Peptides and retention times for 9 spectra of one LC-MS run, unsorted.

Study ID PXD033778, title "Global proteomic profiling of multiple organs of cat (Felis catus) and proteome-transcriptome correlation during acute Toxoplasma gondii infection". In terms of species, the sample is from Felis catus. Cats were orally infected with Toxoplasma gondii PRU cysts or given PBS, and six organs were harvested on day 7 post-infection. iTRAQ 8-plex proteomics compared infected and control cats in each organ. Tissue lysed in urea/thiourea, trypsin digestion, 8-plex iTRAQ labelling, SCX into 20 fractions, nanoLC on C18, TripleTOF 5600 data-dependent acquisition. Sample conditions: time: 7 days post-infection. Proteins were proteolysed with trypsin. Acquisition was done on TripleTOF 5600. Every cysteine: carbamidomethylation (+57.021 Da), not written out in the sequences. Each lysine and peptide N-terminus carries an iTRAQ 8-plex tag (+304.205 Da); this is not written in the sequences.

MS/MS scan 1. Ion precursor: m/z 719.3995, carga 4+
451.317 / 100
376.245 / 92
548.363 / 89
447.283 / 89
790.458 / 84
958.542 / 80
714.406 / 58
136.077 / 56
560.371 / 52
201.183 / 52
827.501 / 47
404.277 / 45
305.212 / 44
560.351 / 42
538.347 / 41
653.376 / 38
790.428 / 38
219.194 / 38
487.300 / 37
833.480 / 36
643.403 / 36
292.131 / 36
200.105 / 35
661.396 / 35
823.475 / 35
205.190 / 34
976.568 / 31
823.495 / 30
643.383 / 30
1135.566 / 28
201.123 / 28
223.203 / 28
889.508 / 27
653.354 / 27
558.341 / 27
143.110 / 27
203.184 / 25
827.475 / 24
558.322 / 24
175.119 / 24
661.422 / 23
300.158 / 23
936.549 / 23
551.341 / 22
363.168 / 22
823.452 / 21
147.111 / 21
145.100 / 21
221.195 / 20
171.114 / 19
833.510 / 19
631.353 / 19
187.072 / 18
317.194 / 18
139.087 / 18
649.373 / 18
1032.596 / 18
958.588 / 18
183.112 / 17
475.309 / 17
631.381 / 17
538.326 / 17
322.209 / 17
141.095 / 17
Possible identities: {"AALTEVSLGSVYQAMILGLDSK": 0.90}
What each peak is:
451.317 / 100 = y1
376.245 / 92 = b1
548.363 / 89 = none
447.283 / 89 = b2
790.458 / 84 = b5
958.542 / 80 = b7-H2O
714.406 / 58 = none
136.077 / 56 = imm. Y
560.371 / 52 = b3
201.183 / 52 = none
827.501 / 47 = none
404.277 / 45 = none
305.212 / 44 = cleaved tag
560.351 / 42 = none
538.347 / 41 = y2
653.376 / 38 = y3
790.428 / 38 = none
219.194 / 38 = none
487.300 / 37 = none
833.480 / 36 = none
643.403 / 36 = b4-H2O
292.131 / 36 = none
200.105 / 35 = none
661.396 / 35 = none
823.475 / 35 = y5
205.190 / 34 = none
976.568 / 31 = b7
823.495 / 30 = none
643.383 / 30 = none
1135.566 / 28 = none
201.123 / 28 = none
223.203 / 28 = none
889.508 / 27 = none
653.354 / 27 = none
558.341 / 27 = none
143.110 / 27 = none
203.184 / 25 = none
827.475 / 24 = none
558.322 / 24 = none
175.119 / 24 = none
661.422 / 23 = b4
300.158 / 23 = none
936.549 / 23 = y6
551.341 / 22 = none
363.168 / 22 = none
823.452 / 21 = none
147.111 / 21 = none
145.100 / 21 = none
221.195 / 20 = none
171.114 / 19 = none
833.510 / 19 = none
631.353 / 19 = none
187.072 / 18 = none
317.194 / 18 = none
139.087 / 18 = none
649.373 / 18 = none
1032.596 / 18 = none
958.588 / 18 = none
183.112 / 17 = none
475.309 / 17 = none
631.381 / 17 = none
538.326 / 17 = none
322.209 / 17 = none
141.095 / 17 = none
tR = 53.5 min

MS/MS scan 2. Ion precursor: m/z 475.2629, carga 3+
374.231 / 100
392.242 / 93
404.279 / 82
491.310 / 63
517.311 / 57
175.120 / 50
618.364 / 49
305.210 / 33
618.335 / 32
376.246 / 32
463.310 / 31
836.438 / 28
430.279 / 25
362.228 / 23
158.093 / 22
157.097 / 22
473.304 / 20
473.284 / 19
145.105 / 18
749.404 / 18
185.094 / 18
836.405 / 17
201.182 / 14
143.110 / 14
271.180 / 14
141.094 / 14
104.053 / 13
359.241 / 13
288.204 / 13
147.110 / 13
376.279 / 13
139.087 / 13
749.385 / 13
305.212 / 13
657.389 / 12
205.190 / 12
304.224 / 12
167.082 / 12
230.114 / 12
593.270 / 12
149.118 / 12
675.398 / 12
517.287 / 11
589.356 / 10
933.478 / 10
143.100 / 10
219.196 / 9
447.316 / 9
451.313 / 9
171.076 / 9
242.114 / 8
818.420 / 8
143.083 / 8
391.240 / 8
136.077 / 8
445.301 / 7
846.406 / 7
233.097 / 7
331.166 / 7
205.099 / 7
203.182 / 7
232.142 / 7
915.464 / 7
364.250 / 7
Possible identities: {"SVPSMTSAALR": 0.90}
What each peak is:
374.231 / 100 = none
392.242 / 93 = b1
404.279 / 82 = none
491.310 / 63 = b2
517.311 / 57 = y5
175.120 / 50 = y1
618.364 / 49 = y6
305.210 / 33 = none
618.335 / 32 = none
376.246 / 32 = none
463.310 / 31 = a2
836.438 / 28 = y8
430.279 / 25 = y4
362.228 / 23 = none
158.093 / 22 = y1-NH3
157.097 / 22 = int. PS-CO
473.304 / 20 = b2-H2O
473.284 / 19 = none
145.105 / 18 = none
749.404 / 18 = y7
185.094 / 18 = int. PS
836.405 / 17 = none
201.182 / 14 = none
143.110 / 14 = none
271.180 / 14 = y2-NH3
141.094 / 14 = none
104.053 / 13 = imm. M
359.241 / 13 = y3
288.204 / 13 = y2
147.110 / 13 = none
376.279 / 13 = none
139.087 / 13 = none
749.385 / 13 = none
305.212 / 13 = cleaved tag
657.389 / 12 = b4-H2O
205.190 / 12 = none
304.224 / 12 = none
167.082 / 12 = int. PS-H2O
230.114 / 12 = int. SAA
593.270 / 12 = none
149.118 / 12 = none
675.398 / 12 = b4
517.287 / 11 = none
589.356 / 10 = none
933.478 / 10 = y9
143.100 / 10 = none
219.196 / 9 = none
447.316 / 9 = none
451.313 / 9 = none
171.076 / 9 = none
242.114 / 8 = none
818.420 / 8 = y8-H2O
143.083 / 8 = int. AA
391.240 / 8 = none
136.077 / 8 = none
445.301 / 7 = none
846.406 / 7 = none
233.097 / 7 = int. MT
331.166 / 7 = none
205.099 / 7 = int. MT-CO
203.182 / 7 = none
232.142 / 7 = none
915.464 / 7 = y9-H2O
364.250 / 7 = a1
tR = 25.6 min

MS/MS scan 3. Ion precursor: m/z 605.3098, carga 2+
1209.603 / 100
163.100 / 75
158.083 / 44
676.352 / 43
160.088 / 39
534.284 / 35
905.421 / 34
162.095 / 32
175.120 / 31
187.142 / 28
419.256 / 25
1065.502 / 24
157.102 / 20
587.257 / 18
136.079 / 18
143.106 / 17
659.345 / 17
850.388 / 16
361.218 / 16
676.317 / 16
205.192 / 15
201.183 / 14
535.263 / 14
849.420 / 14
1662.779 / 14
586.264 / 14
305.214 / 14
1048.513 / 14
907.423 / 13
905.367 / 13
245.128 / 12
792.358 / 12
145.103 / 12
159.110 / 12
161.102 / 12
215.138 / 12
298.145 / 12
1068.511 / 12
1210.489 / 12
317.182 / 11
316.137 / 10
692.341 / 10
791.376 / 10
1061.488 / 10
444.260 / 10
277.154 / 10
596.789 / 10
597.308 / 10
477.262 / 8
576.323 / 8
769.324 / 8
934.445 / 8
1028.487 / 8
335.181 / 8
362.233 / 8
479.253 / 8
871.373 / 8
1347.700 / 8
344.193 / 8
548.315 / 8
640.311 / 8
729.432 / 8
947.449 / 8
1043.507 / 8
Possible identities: {"NDWEVSR": 0.90}
What each peak is:
1209.603 / 100 = none
163.100 / 75 = none
158.083 / 44 = none
676.352 / 43 = y5
160.088 / 39 = none
534.284 / 35 = b2
905.421 / 34 = none
162.095 / 32 = none
175.120 / 31 = y1
187.142 / 28 = none
419.256 / 25 = b1
1065.502 / 24 = none
157.102 / 20 = none
587.257 / 18 = none
136.079 / 18 = none
143.106 / 17 = none
659.345 / 17 = none
850.388 / 16 = none
361.218 / 16 = y3
676.317 / 16 = none
205.192 / 15 = none
201.183 / 14 = none
535.263 / 14 = none
849.420 / 14 = b4
1662.779 / 14 = none
586.264 / 14 = none
305.214 / 14 = cleaved tag
1048.513 / 14 = none
907.423 / 13 = none
905.367 / 13 = none
245.128 / 12 = y2-NH3
792.358 / 12 = none
145.103 / 12 = none
159.110 / 12 = none
161.102 / 12 = none
215.138 / 12 = none
298.145 / 12 = none
1068.511 / 12 = none
1210.489 / 12 = none
317.182 / 11 = none
316.137 / 10 = none
692.341 / 10 = none
791.376 / 10 = y6
1061.488 / 10 = none
444.260 / 10 = none
277.154 / 10 = none
596.789 / 10 = prec-NH3²⁺
597.308 / 10 = none
477.262 / 8 = none
576.323 / 8 = none
769.324 / 8 = none
934.445 / 8 = none
1028.487 / 8 = none
335.181 / 8 = none
362.233 / 8 = none
479.253 / 8 = none
871.373 / 8 = none
1347.700 / 8 = none
344.193 / 8 = y3-NH3
548.315 / 8 = none
640.311 / 8 = none
729.432 / 8 = none
947.449 / 8 = none
1043.507 / 8 = none
tR = 20.4 min

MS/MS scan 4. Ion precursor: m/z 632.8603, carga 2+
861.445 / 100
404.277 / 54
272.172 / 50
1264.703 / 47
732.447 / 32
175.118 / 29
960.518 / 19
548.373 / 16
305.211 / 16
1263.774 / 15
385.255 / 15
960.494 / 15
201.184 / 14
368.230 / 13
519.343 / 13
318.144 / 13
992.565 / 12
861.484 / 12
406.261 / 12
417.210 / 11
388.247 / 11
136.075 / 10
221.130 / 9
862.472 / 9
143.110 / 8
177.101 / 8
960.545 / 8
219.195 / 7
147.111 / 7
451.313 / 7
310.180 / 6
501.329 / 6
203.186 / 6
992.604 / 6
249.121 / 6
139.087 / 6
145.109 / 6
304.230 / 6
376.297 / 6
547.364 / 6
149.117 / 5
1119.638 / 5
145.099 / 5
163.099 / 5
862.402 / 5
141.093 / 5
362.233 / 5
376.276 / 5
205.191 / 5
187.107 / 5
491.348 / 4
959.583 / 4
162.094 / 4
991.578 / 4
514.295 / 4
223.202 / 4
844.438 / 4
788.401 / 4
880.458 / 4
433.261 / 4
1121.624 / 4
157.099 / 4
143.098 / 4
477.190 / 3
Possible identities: {"VPSYEPLR": 0.95}
What each peak is:
861.445 / 100 = y7
404.277 / 54 = b1
272.172 / 50 = none
1264.703 / 47 = none
732.447 / 32 = none
175.118 / 29 = y1
960.518 / 19 = none
548.373 / 16 = none
305.211 / 16 = cleaved tag
1263.774 / 15 = none
385.255 / 15 = y3
960.494 / 15 = none
201.184 / 14 = none
368.230 / 13 = y3-NH3
519.343 / 13 = none
318.144 / 13 = none
992.565 / 12 = none
861.484 / 12 = none
406.261 / 12 = none
417.210 / 11 = none
388.247 / 11 = none
136.075 / 10 = imm. Y
221.130 / 9 = none
862.472 / 9 = b5-H2O
143.110 / 8 = none
177.101 / 8 = none
960.545 / 8 = none
219.195 / 7 = none
147.111 / 7 = none
451.313 / 7 = none
310.180 / 6 = none
501.329 / 6 = b2
203.186 / 6 = none
992.604 / 6 = none
249.121 / 6 = none
139.087 / 6 = none
145.109 / 6 = none
304.230 / 6 = none
376.297 / 6 = none
547.364 / 6 = none
149.117 / 5 = none
1119.638 / 5 = none
145.099 / 5 = none
163.099 / 5 = none
862.402 / 5 = none
141.093 / 5 = none
362.233 / 5 = none
376.276 / 5 = a1
205.191 / 5 = none
187.107 / 5 = none
491.348 / 4 = none
959.583 / 4 = none
162.094 / 4 = none
991.578 / 4 = none
514.295 / 4 = y4
223.202 / 4 = none
844.438 / 4 = none
788.401 / 4 = none
880.458 / 4 = b5
433.261 / 4 = none
1121.624 / 4 = none
157.099 / 4 = none
143.098 / 4 = none
477.190 / 3 = none
tR = 25.5 min

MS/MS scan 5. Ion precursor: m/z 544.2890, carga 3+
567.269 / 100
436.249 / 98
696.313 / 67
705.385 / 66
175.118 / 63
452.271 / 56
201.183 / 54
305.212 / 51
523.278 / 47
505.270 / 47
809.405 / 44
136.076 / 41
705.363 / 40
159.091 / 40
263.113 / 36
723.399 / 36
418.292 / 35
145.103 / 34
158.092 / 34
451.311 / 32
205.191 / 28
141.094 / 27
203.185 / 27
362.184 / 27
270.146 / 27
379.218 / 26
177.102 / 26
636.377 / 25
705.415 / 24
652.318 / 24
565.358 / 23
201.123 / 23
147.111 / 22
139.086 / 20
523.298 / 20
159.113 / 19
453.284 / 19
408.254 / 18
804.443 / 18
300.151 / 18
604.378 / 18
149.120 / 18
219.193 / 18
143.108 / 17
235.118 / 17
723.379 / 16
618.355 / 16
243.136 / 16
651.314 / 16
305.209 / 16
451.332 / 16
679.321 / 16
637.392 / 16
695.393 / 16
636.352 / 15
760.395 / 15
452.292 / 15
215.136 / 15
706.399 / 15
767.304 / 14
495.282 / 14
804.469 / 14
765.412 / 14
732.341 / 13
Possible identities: {"MSLSVLEGMGFR": 0.99}
What each peak is:
567.269 / 100 = y5
436.249 / 98 = b1
696.313 / 67 = y6
705.385 / 66 = b4-H2O
175.118 / 63 = y1
452.271 / 56 = none
201.183 / 54 = none
305.212 / 51 = cleaved tag
523.278 / 47 = b2
505.270 / 47 = b2-H2O
809.405 / 44 = y7
136.076 / 41 = none
705.363 / 40 = none
159.091 / 40 = none
263.113 / 36 = none
723.399 / 36 = b4
418.292 / 35 = none
145.103 / 34 = none
158.092 / 34 = y1-NH3
451.311 / 32 = none
205.191 / 28 = none
141.094 / 27 = none
203.185 / 27 = none
362.184 / 27 = y3-NH3
270.146 / 27 = none
379.218 / 26 = none
177.102 / 26 = none
636.377 / 25 = b3
705.415 / 24 = none
652.318 / 24 = none
565.358 / 23 = none
201.123 / 23 = none
147.111 / 22 = none
139.086 / 20 = none
523.298 / 20 = none
159.113 / 19 = none
453.284 / 19 = none
408.254 / 18 = a1
804.443 / 18 = none
300.151 / 18 = none
604.378 / 18 = none
149.120 / 18 = none
219.193 / 18 = none
143.108 / 17 = none
235.118 / 17 = none
723.379 / 16 = none
618.355 / 16 = b3-H2O
243.136 / 16 = none
651.314 / 16 = none
305.209 / 16 = none
451.332 / 16 = none
679.321 / 16 = none
637.392 / 16 = none
695.393 / 16 = none
636.352 / 15 = none
760.395 / 15 = none
452.292 / 15 = none
215.136 / 15 = none
706.399 / 15 = none
767.304 / 14 = none
495.282 / 14 = a2
804.469 / 14 = b5-H2O
765.412 / 14 = none
732.341 / 13 = none
tR = 48.4 min

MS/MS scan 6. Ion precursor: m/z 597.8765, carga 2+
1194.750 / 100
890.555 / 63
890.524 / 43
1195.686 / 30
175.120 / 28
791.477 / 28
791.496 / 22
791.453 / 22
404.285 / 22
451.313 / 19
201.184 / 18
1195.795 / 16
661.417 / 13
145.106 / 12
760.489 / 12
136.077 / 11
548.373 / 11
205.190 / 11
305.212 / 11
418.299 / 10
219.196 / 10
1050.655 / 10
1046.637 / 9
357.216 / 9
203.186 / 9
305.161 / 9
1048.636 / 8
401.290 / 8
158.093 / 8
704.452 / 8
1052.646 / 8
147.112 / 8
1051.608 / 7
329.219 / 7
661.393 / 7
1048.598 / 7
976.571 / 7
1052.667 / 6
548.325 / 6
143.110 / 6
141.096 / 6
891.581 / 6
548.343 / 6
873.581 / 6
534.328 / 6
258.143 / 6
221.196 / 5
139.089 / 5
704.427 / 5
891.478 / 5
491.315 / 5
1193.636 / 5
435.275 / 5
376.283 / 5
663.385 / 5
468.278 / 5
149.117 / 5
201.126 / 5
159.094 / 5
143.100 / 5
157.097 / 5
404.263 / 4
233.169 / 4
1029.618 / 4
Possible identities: {"VSGLVLFR": 0.99}
What each peak is:
1194.750 / 100 = none
890.555 / 63 = none
890.524 / 43 = none
1195.686 / 30 = none
175.120 / 28 = y1
791.477 / 28 = y7
791.496 / 22 = none
791.453 / 22 = none
404.285 / 22 = b1
451.313 / 19 = none
201.184 / 18 = none
1195.795 / 16 = none
661.417 / 13 = b4
145.106 / 12 = none
760.489 / 12 = b5
136.077 / 11 = none
548.373 / 11 = none
205.190 / 11 = none
305.212 / 11 = cleaved tag
418.299 / 10 = none
219.196 / 10 = none
1050.655 / 10 = none
1046.637 / 9 = none
357.216 / 9 = none
203.186 / 9 = none
305.161 / 9 = y2-NH3
1048.636 / 8 = none
401.290 / 8 = none
158.093 / 8 = y1-NH3
704.452 / 8 = y6
1052.646 / 8 = none
147.112 / 8 = none
1051.608 / 7 = none
329.219 / 7 = none
661.393 / 7 = none
1048.598 / 7 = none
976.571 / 7 = none
1052.667 / 6 = none
548.325 / 6 = none
143.110 / 6 = none
141.096 / 6 = none
891.581 / 6 = none
548.343 / 6 = b3
873.581 / 6 = b6
534.328 / 6 = none
258.143 / 6 = none
221.196 / 5 = none
139.089 / 5 = none
704.427 / 5 = none
891.478 / 5 = none
491.315 / 5 = b2
1193.636 / 5 = none
435.275 / 5 = y3
376.283 / 5 = a1
663.385 / 5 = none
468.278 / 5 = none
149.117 / 5 = none
201.126 / 5 = none
159.094 / 5 = none
143.100 / 5 = none
157.097 / 5 = none
404.263 / 4 = none
233.169 / 4 = none
1029.618 / 4 = none
tR = 40.0 min

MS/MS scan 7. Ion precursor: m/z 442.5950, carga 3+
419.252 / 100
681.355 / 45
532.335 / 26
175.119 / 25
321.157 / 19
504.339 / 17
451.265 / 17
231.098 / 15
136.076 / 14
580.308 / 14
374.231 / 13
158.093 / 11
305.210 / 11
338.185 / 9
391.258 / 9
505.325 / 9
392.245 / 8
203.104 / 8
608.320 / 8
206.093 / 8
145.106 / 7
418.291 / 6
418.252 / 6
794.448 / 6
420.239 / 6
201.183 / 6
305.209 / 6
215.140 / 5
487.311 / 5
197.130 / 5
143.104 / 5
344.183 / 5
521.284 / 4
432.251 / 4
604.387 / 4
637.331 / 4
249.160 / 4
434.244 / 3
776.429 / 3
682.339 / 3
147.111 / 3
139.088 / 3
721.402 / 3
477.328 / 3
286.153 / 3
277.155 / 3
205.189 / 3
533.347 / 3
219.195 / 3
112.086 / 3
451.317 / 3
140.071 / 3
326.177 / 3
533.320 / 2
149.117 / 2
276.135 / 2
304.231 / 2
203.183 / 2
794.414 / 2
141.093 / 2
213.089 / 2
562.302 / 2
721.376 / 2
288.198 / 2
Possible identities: {"NILTEIYR": 0.99}
What each peak is:
419.252 / 100 = b1
681.355 / 45 = y5
532.335 / 26 = b2
175.119 / 25 = y1
321.157 / 19 = y2-NH3
504.339 / 17 = a2
451.265 / 17 = y3
231.098 / 15 = int. TE
136.076 / 14 = imm. Y
580.308 / 14 = y4
374.231 / 13 = none
158.093 / 11 = y1-NH3
305.210 / 11 = cleaved tag
338.185 / 9 = y2
391.258 / 9 = a1
505.325 / 9 = none
392.245 / 8 = none
203.104 / 8 = int. TE-CO
608.320 / 8 = none
206.093 / 8 = none
145.106 / 7 = none
418.291 / 6 = none
418.252 / 6 = none
794.448 / 6 = y6
420.239 / 6 = none
201.183 / 6 = none
305.209 / 6 = none
215.140 / 5 = int. LT
487.311 / 5 = none
197.130 / 5 = int. LT-H2O
143.104 / 5 = none
344.183 / 5 = int. LTE
521.284 / 4 = none
432.251 / 4 = none
604.387 / 4 = none
637.331 / 4 = none
249.160 / 4 = int. IY-CO
434.244 / 3 = y3-NH3
776.429 / 3 = y6-H2O
682.339 / 3 = none
147.111 / 3 = none
139.088 / 3 = none
721.402 / 3 = none
477.328 / 3 = none
286.153 / 3 = none
277.155 / 3 = int. IY
205.189 / 3 = none
533.347 / 3 = none
219.195 / 3 = none
112.086 / 3 = imm. R-NH3
451.317 / 3 = none
140.071 / 3 = none
326.177 / 3 = none
533.320 / 2 = none
149.117 / 2 = none
276.135 / 2 = none
304.231 / 2 = none
203.183 / 2 = none
794.414 / 2 = none
141.093 / 2 = none
213.089 / 2 = none
562.302 / 2 = y4-H2O
721.376 / 2 = none
288.198 / 2 = none
tR = 36.5 min

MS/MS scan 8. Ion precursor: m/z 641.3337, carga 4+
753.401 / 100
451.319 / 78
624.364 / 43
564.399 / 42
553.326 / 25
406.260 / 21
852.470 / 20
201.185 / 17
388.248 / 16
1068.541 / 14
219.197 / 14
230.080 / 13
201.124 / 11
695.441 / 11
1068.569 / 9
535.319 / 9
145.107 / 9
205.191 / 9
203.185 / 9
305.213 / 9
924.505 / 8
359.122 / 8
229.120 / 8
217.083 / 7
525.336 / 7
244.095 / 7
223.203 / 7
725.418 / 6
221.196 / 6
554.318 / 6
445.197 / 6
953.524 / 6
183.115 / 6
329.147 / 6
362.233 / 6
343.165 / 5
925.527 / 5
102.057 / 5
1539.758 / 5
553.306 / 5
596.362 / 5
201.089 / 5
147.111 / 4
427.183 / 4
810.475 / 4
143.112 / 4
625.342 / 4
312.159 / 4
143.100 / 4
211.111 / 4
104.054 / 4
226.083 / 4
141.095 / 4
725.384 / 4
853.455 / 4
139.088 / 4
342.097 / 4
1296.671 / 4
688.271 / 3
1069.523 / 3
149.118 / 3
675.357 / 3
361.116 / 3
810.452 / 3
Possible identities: {"TFAEVTDLDNEVNDMLK": 0.99}
What each peak is:
753.401 / 100 = b4
451.319 / 78 = y1
624.364 / 43 = b3
564.399 / 42 = y2
553.326 / 25 = b2
406.260 / 21 = b1
852.470 / 20 = b5
201.185 / 17 = none
388.248 / 16 = none
1068.541 / 14 = b7
219.197 / 14 = none
230.080 / 13 = none
201.124 / 11 = int. VT
695.441 / 11 = y3
1068.569 / 9 = none
535.319 / 9 = b2-H2O
145.107 / 9 = none
205.191 / 9 = none
203.185 / 9 = none
305.213 / 9 = cleaved tag
924.505 / 8 = y5
359.122 / 8 = none
229.120 / 8 = int. EV
217.083 / 7 = int. TD
525.336 / 7 = a2
244.095 / 7 = none
223.203 / 7 = none
725.418 / 6 = none
221.196 / 6 = none
554.318 / 6 = none
445.197 / 6 = none
953.524 / 6 = b6
183.115 / 6 = none
329.147 / 6 = int. VND
362.233 / 6 = none
343.165 / 5 = none
925.527 / 5 = a6
102.057 / 5 = none
1539.758 / 5 = b11
553.306 / 5 = none
596.362 / 5 = a3
201.089 / 5 = int. AE
147.111 / 4 = none
427.183 / 4 = none
810.475 / 4 = y4
143.112 / 4 = none
625.342 / 4 = none
312.159 / 4 = none
143.100 / 4 = none
211.111 / 4 = none
104.054 / 4 = imm. M
226.083 / 4 = none
141.095 / 4 = none
725.384 / 4 = none
853.455 / 4 = none
139.088 / 4 = none
342.097 / 4 = none
1296.671 / 4 = b9
688.271 / 3 = none
1069.523 / 3 = none
149.118 / 3 = none
675.357 / 3 = none
361.116 / 3 = int. NDM
810.452 / 3 = none
tR = 50.3 min

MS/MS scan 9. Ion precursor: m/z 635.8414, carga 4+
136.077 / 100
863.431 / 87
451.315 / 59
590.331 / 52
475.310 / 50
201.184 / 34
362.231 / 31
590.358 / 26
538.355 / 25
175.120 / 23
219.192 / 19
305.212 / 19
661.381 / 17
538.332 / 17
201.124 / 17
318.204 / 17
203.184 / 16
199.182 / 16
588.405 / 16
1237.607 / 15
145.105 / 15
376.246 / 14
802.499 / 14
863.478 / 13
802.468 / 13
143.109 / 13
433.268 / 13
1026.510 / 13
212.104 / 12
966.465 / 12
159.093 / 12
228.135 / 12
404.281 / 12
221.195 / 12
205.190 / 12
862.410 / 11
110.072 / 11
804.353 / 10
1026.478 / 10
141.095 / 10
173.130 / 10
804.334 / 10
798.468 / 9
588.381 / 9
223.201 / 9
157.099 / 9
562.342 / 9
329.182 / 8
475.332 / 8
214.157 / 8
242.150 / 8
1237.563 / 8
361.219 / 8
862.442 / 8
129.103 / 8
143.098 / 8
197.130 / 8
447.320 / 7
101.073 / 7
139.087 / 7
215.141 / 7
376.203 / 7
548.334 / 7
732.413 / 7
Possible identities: {"GIDASDYQTVQIFYPSK": 0.99}
What each peak is:
136.077 / 100 = imm. Y
863.431 / 87 = b6
451.315 / 59 = y1
590.331 / 52 = none
475.310 / 50 = b2
201.184 / 34 = none
362.231 / 31 = b1
590.358 / 26 = none
538.355 / 25 = y2
175.120 / 23 = none
219.192 / 19 = none
305.212 / 19 = cleaved tag
661.381 / 17 = b4
538.332 / 17 = none
201.124 / 17 = int. TV
318.204 / 17 = y3²⁺
203.184 / 16 = none
199.182 / 16 = none
588.405 / 16 = none
1237.607 / 15 = b9-H2O
145.105 / 15 = none
376.246 / 14 = none
802.499 / 14 = none
863.478 / 13 = none
802.468 / 13 = none
143.109 / 13 = none
433.268 / 13 = none
1026.510 / 13 = b7
212.104 / 12 = none
966.465 / 12 = none
159.093 / 12 = none
228.135 / 12 = int. VQ
404.281 / 12 = none
221.195 / 12 = none
205.190 / 12 = none
862.410 / 11 = none
110.072 / 11 = none
804.353 / 10 = none
1026.478 / 10 = none
141.095 / 10 = none
173.130 / 10 = none
804.334 / 10 = none
798.468 / 9 = y4
588.381 / 9 = none
223.201 / 9 = none
157.099 / 9 = none
562.342 / 9 = a3
329.182 / 8 = int. QTV
475.332 / 8 = none
214.157 / 8 = none
242.150 / 8 = int. QI
1237.563 / 8 = none
361.219 / 8 = none
862.442 / 8 = none
129.103 / 8 = none
143.098 / 8 = none
197.130 / 8 = none
447.320 / 7 = a2
101.073 / 7 = none
139.087 / 7 = none
215.141 / 7 = none
376.203 / 7 = none
548.334 / 7 = none
732.413 / 7 = none
tR = 39.1 min